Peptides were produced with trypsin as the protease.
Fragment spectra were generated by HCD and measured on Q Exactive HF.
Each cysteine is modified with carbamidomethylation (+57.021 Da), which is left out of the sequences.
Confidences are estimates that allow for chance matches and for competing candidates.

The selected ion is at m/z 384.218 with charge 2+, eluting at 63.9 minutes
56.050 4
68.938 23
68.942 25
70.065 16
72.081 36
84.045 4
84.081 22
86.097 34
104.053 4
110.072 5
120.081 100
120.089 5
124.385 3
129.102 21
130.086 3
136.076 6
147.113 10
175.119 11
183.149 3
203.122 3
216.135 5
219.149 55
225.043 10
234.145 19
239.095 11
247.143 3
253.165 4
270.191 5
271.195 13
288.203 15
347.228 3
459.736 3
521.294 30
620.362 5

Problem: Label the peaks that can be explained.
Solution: imm. F (120.081) | a2 (219.149) | imm. V (72.081) | imm. L/I (86.097) | y5 (521.294) | imm. K-NH3 (84.081) | y1-H2O (129.102) | y2 (234.145) | y1 (147.113) | y6 (620.362) | y2-H2O (216.135) | y3 (347.228) | b2 (247.143) | y1-NH3 (130.086)

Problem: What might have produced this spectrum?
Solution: FVSSISK (99%)

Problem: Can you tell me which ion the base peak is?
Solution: The peak at m/z 120.081 comes from imm. F, that is, the immonium ion of phenylalanine.